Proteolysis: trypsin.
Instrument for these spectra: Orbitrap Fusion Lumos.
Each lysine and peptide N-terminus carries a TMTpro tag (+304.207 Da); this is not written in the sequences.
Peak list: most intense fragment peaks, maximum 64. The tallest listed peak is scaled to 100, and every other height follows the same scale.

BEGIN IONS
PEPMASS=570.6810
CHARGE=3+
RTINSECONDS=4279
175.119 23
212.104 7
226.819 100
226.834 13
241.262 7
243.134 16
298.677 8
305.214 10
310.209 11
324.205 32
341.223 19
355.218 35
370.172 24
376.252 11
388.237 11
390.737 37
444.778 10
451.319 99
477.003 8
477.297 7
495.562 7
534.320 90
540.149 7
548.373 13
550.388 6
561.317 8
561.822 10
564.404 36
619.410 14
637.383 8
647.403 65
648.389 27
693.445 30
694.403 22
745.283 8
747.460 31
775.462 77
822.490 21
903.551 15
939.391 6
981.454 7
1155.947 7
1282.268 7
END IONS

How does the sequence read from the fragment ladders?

Precursor: m/z 570.6810; charge: 3+; neutral mass: 1709.021 Da.

Beginning at water plus a proton (19.018), read the y ions from the C-terminus:
y1 451.319: +432.301 = K(+304.21)
y2 564.404: +113.085 = L/I
y3 693.445: +129.041 = E
y4 822.490: +129.045 = E
Gap from the last y ion to MH+: 887.54 = a gap that this step does not resolve

b series, N-terminal end first, starting from the mass of a proton (1.007):
b1 376.252: +375.245 = A with the terminal +304.21
b2 477.297: +101.045 = T
b3 534.320: +57.023 = G
b4 647.403: +113.083 = L/I
b5 775.462: +128.059 = Q

Given the precursor mass, the b ion at 775.462 and the y ion at 822.490 break bonds that are 113.08 apart: L/I

Calculated mass 1709.022 Da; matched peptide ATGIQLEELK. The steps do not tell L from I, so the letters chosen there are not shown by the ladders.

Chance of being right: 99%
Assignments:
ion	m/z
internal-LE	243.134
cleaved tag	305.214
b1	376.252
y1	451.319
b2	477.297
b3	534.320
y2	564.404
a4	619.410
b4	647.403
y3	693.445
b5	775.462
y4	822.490